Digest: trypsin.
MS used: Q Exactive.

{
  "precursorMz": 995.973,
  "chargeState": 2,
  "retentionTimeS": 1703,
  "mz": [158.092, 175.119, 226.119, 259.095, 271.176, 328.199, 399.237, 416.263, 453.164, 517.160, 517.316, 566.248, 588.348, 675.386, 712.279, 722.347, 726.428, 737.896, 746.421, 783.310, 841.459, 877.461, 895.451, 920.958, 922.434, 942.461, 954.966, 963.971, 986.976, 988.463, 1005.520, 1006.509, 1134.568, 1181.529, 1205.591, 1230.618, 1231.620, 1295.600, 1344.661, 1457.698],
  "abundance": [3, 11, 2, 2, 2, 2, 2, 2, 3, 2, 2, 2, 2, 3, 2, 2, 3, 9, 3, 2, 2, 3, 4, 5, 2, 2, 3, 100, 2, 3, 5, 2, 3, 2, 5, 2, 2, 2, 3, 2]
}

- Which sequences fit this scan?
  {"[-17.0265]-QM[+15.9949]EEIRAEQMASATAGLR": "99%"}

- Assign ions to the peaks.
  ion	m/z
y1-NH3	158.092
y1	175.119
y2-NH3	271.176
y3-NH3	328.199
y4-NH3	399.237
y4	416.263
b4-CH4SO	453.164
b4	517.160
y5	517.316
b5-CH4SO	566.248
y6	588.348
y7	675.386
b6-CH4SO	722.347
y14++	737.896
y8	746.421
y9	877.461
b8-CH4SO	922.434
precursor-CH4SO++	963.971
precursor-H2O++	986.976
y10	1005.520
y11	1134.568
b10-CH4SO	1181.529
y12	1205.591
y13-NH3	1344.661

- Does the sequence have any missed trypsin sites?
  1, after R6.

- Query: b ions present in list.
  b4.

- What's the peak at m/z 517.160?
  The peak at m/z 517.160 is b4: the first 4 residues (QMEE), charge 1+.